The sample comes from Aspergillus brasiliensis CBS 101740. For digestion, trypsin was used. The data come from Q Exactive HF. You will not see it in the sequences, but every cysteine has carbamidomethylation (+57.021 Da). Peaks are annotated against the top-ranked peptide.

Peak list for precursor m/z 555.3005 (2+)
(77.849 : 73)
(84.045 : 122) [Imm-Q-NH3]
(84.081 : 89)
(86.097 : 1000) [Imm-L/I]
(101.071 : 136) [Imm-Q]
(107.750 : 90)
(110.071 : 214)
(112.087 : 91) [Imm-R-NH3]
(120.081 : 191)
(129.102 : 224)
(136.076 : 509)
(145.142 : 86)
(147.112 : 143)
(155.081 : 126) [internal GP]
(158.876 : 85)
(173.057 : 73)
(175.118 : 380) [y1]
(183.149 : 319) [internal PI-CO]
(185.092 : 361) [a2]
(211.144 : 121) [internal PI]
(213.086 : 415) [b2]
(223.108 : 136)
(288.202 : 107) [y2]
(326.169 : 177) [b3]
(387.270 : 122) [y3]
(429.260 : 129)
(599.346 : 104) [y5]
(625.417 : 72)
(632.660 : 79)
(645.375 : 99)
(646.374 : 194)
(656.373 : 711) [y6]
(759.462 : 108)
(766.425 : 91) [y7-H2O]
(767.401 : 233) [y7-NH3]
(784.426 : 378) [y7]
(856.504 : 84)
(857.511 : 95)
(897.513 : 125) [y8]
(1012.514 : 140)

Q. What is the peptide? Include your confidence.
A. DPIQGPDVIR
Assignment confidence: 0.99

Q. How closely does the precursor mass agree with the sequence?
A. The calculated m/z comes out at 555.3011, for an error of -1.1 ppm.

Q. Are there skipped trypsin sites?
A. Count: 0.